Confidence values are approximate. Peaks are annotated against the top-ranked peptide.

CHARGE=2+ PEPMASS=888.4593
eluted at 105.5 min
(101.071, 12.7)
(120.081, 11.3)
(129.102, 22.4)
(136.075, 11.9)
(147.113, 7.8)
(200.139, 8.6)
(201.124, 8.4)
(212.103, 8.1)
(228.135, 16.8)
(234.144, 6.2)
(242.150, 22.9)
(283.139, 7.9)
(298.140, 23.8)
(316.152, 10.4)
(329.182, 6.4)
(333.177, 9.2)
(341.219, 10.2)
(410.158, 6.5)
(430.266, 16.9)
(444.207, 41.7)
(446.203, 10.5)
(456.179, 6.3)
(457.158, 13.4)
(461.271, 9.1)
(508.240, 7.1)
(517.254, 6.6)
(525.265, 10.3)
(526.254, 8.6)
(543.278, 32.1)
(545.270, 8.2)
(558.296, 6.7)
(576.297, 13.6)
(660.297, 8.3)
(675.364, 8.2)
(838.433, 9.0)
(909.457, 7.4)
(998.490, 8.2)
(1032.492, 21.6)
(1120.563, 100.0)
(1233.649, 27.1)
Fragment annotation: 101.071 [imm. Q] | 129.102 [y1-H2O] | 136.075 [imm. Y] | 147.113 [y1] | 200.139 [int. QV-CO] | 201.124 [int. SL] | 212.103 [int. PN] | 228.135 [int. QV] | 242.150 [int. LQ] | 283.139 [int. PNA] | 298.140 [b3-H2O] | 316.152 [b3] | 329.182 [int. SLQ] | 341.219 [int. LQV] | 444.207 [b4] | 446.203 [int. PNAY] | 461.271 [y4] | 525.265 [b5-H2O] | 526.254 [b5-NH3] | 543.278 [b5] | 545.270 [int. PNAYV] | 558.296 [y5-H2O] | 576.297 [y5] | 660.297 [int. PNAYVD] | 675.364 [y6] | 838.433 [y7] | 909.457 [y8] | 1120.563 [y10] | 1233.649 [y11]
Likeliest peptide: DSLQVIPNAYVDQSVK, 0.99
Mods: none; Theoretical neutral mass: 1774.9101 Da; Mass error: -3.4 ppm; Matched intensity: 81%; Precursor neutral mass: 1774.904 Da; Stretches of unproven order: D1-L3, P7-N8, Q13-V15

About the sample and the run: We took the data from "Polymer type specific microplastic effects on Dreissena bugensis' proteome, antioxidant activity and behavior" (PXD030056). The material is from Dreissena rostriformis bugensis. Sample details: material: digestive gland. Cleaved with trypsin. These spectra were measured on Q Exactive HF-X.